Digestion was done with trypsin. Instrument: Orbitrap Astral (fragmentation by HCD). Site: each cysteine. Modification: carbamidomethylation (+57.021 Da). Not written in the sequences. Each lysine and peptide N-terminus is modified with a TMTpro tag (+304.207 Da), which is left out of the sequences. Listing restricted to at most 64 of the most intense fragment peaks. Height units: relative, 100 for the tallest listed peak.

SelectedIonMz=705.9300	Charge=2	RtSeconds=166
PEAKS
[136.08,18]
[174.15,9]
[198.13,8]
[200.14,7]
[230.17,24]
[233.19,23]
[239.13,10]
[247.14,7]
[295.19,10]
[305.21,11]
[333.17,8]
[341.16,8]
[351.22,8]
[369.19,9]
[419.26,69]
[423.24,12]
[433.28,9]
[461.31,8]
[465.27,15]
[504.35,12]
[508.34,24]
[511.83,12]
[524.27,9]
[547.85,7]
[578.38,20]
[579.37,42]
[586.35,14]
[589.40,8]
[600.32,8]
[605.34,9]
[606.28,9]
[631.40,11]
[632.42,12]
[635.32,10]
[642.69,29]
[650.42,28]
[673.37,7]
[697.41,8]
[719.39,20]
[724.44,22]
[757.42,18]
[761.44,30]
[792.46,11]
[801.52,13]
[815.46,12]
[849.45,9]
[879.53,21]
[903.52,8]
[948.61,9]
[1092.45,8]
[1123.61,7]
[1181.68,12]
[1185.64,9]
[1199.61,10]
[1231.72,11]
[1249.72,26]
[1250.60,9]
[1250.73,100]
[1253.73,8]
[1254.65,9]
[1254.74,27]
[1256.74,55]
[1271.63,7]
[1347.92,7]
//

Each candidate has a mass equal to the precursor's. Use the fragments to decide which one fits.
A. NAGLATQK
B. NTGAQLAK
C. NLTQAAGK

NLTQAAGK (C). b and y ions with a match: 2 for A, 1 for B and 7 for C.

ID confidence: 0.98
Marked peaks:
y2 +GK	508.34
y3 +A	579.37
y4 +A	650.42
y6 +TQ	879.53
b1 +N	419.26
b4 +LTQ	761.44
b6 +AA	903.52
b5-NH3	815.46
a2	504.35
prec-NH3^2	697.41
intact tag	305.21